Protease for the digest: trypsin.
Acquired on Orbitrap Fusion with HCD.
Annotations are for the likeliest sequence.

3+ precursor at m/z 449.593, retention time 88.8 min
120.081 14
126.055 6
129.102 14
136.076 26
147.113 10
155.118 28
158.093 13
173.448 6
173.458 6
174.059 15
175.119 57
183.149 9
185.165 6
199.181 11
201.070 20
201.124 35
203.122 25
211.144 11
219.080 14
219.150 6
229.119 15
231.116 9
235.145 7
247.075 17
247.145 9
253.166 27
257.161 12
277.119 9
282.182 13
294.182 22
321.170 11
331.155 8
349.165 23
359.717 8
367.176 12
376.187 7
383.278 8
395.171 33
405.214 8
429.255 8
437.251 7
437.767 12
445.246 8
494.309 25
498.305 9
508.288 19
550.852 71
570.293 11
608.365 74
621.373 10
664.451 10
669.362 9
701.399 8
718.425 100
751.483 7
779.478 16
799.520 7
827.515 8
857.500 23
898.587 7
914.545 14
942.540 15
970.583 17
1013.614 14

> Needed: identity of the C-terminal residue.
That is arginine (R).

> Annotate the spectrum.
y1 +R = 175.12 | y3 +YV = 437.25 | y4 +A = 508.29 | y5 +L = 621.37 | y6 +P = 718.43 | y6^2 = 359.72 | y7^2 +R = 437.77 | y8^2 +I = 494.31 | y9^2 +I = 550.85 | y10^2 +D = 608.37 | b2 +MD = 247.08 | y1-NH3 = 158.09 | y2-NH3 = 257.16 | y6-NH3 = 701.40 | y7-NH3 = 857.50 | y7-NH3^2 = 429.26 | y8-NH3 = 970.58 | a2 = 219.08 | internal PL-CO = 183.15 | internal DI-CO = 201.12 | internal PL = 211.14 | internal DI = 229.12 | internal PLA = 282.18 | internal IIR = 383.28 | internal PLAY = 445.25 | internal DIIR = 498.31 | immonium Y = 136.08

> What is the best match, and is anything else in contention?
MDIIRPLAYVR
Confidence: 99%